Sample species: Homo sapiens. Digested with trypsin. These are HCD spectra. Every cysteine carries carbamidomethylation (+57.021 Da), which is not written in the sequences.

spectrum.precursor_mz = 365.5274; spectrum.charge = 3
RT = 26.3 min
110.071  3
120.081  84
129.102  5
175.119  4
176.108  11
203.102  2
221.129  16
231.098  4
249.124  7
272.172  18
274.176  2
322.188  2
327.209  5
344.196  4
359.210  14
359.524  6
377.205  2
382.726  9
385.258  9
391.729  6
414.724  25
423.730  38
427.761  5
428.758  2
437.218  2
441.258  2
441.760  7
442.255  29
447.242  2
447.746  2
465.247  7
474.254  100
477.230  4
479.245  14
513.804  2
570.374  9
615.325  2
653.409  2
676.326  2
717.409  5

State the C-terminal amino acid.
R = arginine.

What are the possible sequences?
FTEM(ox)GKIPR
Estimated probability: 0.99

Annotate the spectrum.
ion	m/z
immonium F	120.081
y1	175.119
int(TE-CO)	203.102
a2	221.129
int(TE)	231.098
b2	249.124
y2	272.172
y6-CH4SO^2	327.209
precursor-CH4SO^3	344.196
y6^2	359.210
precursor-H2O^3	359.524
y3	385.258
y7-CH4SO^2	391.729
y7-H2O^2	414.724
y7^2	423.730
y8-CH4SO^2	442.255
y8-H2O^2	465.247
y8^2	474.254
y5	570.374
y6-CH4SO	653.409
y6	717.409

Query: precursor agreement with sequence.
The calculated m/z equals 365.5269; accordingly, the error equals +1.2 ppm.